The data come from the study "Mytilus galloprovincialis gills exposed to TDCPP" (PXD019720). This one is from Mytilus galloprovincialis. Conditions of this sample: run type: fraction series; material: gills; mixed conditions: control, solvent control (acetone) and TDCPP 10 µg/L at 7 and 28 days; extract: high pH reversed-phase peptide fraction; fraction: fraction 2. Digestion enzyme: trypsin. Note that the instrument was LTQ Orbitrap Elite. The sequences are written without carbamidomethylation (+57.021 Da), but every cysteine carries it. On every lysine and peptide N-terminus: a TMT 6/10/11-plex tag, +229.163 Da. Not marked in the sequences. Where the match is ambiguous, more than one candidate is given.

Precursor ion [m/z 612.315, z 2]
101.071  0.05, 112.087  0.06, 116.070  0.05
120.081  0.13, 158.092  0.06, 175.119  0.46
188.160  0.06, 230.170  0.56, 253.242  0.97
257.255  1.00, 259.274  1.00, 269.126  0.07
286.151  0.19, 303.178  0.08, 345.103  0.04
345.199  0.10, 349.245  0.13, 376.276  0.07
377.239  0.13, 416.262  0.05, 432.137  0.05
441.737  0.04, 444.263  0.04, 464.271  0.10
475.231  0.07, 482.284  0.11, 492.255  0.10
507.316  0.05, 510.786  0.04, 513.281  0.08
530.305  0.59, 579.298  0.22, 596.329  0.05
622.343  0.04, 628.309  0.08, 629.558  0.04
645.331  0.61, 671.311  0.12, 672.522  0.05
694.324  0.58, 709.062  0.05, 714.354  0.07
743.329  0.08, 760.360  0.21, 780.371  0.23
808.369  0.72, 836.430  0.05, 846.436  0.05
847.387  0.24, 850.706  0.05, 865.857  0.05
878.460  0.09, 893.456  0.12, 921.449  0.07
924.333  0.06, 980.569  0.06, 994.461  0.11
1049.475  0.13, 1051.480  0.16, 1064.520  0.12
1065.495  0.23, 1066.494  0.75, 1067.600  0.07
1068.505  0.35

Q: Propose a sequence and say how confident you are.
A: FSN[Deamidated]DNIQR
Match confidence: confident

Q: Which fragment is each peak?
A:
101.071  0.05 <imm. Q>, 112.087  0.06 <imm. R-NH3>, 116.070  0.05 <?>
120.081  0.13 <imm. F>, 158.092  0.06 <y1-NH3>, 175.119  0.46 <y1>
188.160  0.06 <?>, 230.170  0.56 <tag ion>, 253.242  0.97 <?>
257.255  1.00 <?>, 259.274  1.00 <?>, 269.126  0.07 <?>
286.151  0.19 <y2-NH3>, 303.178  0.08 <y2>, 345.103  0.04 <internal N[Deamidated]DN>
345.199  0.10 <?>, 349.245  0.13 <a1>, 376.276  0.07 <?>
377.239  0.13 <b1>, 416.262  0.05 <y3>, 432.137  0.05 <internal SN[Deamidated]DN>
441.737  0.04 <?>, 444.263  0.04 <?>, 464.271  0.10 <b2>
475.231  0.07 <?>, 482.284  0.11 <?>, 492.255  0.10 <?>
507.316  0.05 <?>, 510.786  0.04 <?>, 513.281  0.08 <y4-NH3>
530.305  0.59 <y4>, 579.298  0.22 <b3>, 596.329  0.05 <?>
622.343  0.04 <?>, 628.309  0.08 <y5-NH3>, 629.558  0.04 <?>
645.331  0.61 <y5>, 671.311  0.12 <?>, 672.522  0.05 <?>
694.324  0.58 <b4>, 709.062  0.05 <?>, 714.354  0.07 <?>
743.329  0.08 <y6-NH3>, 760.360  0.21 <y6>, 780.371  0.23 <a5>
808.369  0.72 <b5>, 836.430  0.05 <?>, 846.436  0.05 <?>
847.387  0.24 <y7>, 850.706  0.05 <?>, 865.857  0.05 <?>
878.460  0.09 <?>, 893.456  0.12 <a6>, 921.449  0.07 <b6>
924.333  0.06 <?>, 980.569  0.06 <?>, 994.461  0.11 <?>
1049.475  0.13 <?>, 1051.480  0.16 <?>, 1064.520  0.12 <?>
1065.495  0.23 <?>, 1066.494  0.75 <?>, 1067.600  0.07 <?>
1068.505  0.35 <?>

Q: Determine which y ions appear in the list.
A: y1, y2, y3, y4, y5, y6 and y7.